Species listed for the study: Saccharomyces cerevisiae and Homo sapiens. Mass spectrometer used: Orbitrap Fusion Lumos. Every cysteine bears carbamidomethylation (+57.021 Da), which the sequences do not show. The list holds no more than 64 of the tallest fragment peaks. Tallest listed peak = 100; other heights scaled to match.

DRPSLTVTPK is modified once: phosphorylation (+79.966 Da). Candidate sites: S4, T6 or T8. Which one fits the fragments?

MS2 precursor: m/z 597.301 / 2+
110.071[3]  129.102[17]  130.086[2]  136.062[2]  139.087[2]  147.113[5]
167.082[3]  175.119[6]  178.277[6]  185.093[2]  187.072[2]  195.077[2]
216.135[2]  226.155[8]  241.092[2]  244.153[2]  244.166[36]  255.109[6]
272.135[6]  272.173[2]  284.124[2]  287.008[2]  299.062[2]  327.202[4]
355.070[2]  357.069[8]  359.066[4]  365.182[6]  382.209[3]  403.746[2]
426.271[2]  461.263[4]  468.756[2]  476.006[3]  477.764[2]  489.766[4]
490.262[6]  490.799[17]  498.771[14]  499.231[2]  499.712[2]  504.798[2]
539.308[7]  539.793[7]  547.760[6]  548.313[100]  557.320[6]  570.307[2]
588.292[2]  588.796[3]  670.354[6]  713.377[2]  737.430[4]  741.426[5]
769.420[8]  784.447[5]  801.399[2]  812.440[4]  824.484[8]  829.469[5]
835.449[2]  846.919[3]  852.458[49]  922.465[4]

The site turns out to be T8: DRPSLTVT(ph)PK. The fragment evidence, b_6 at 670.354 and b_7 at 769.420, agrees with T8 but not with T6. ion(s): b_6 at 670.354 and b_7 at 769.420 | fits: T8 | does not fit: S4.

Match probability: 0.99
Annotated peaks:
147.113 y_1
244.166 y_2
922.465 y_8
272.135 b_2
670.354 b_6
769.420 b_7
129.102 y_1-H2O
130.086 y_1-NH3
226.155 y_2-H2O
327.202 y_3-H3PO4
426.271 y_4-H3PO4
824.484 y_8-H3PO4
490.799 y_9-H3PO4 2+
255.109 b_2-NH3
852.458 b_8-H3PO4
741.426 a_7
548.313 p-H3PO4 2+
588.292 p-H2O 2+
167.082 internal PS-H2O
185.093 internal PS
588.796 p-H2O 2+ isotope